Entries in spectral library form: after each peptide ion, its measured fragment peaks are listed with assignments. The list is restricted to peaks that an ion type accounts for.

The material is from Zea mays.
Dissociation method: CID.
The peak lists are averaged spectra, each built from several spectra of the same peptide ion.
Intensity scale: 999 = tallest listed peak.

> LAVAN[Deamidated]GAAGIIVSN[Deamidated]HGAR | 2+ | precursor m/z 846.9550
284.1922 351 b(3)
355.2279 293 b(4)
440.2268 303 y(4)
470.2537 198 b(5)
598.3094 404 b(7)
642.2933 605 y(6)
669.3472 504 b(8)
669.8332 401 y(14)++
670.3393 475 y(14)++ isotope
705.3516 799 y(15)++
726.3639 320 b(9)
741.3612 880 y(7)
754.8866 574 y(16)++
837.9446 323 parent-H2O++
838.4402 370 parent-NH3++
854.4424 999 y(8)
952.5333 149 b(11)
967.5323 261 y(9)
1024.5450 901 y(10)
1095.5852 538 y(11)
1166.6268 201 y(12)
1223.6438 168 y(13)
1338.6628 333 y(14)
1409.7078 199 y(15)
Match confidence: 0.99